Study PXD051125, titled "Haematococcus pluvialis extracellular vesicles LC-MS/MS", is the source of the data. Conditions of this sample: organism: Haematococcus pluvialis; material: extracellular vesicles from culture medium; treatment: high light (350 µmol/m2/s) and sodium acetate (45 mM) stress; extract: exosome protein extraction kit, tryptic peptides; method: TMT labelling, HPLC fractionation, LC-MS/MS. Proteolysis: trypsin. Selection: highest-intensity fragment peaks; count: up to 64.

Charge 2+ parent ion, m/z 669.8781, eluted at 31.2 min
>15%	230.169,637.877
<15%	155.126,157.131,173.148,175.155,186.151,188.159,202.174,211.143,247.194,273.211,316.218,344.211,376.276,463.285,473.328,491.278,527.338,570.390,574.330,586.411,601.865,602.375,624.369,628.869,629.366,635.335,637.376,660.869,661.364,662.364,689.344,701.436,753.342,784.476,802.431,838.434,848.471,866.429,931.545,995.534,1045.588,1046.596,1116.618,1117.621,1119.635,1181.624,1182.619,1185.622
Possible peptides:
- [TMT6plex]-NFM[Oxidation]DLPK[TMT6plex] (confidence 99%)
Molecular formula: C55[13C]8H101N11[15N]2O16S
Monoisotopic mass: 1337.7419 Da
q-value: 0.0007
Stretches of unproven order: none
Peak annotations: parent-CH4SO++ at 637.877; whole tag at 230.169; y3+ at 586.411; y2+ at 473.328; b4-CH4SO+ at 689.344; b4+ at 753.342; a2+ at 463.285; parent-NH3++ at 661.364; b5+ at 866.429; b5-CH4SO+ at 802.431; b1+ at 344.211; b2+ at 491.278; y5-CH4SO+ at 784.476; a1+ at 316.218; y1+ at 376.276; y4+ at 701.436; y6-CH4SO+ at 931.545; parent-H2O++ at 660.869; y5+ at 848.471; a5+ at 838.434; y6+ at 995.534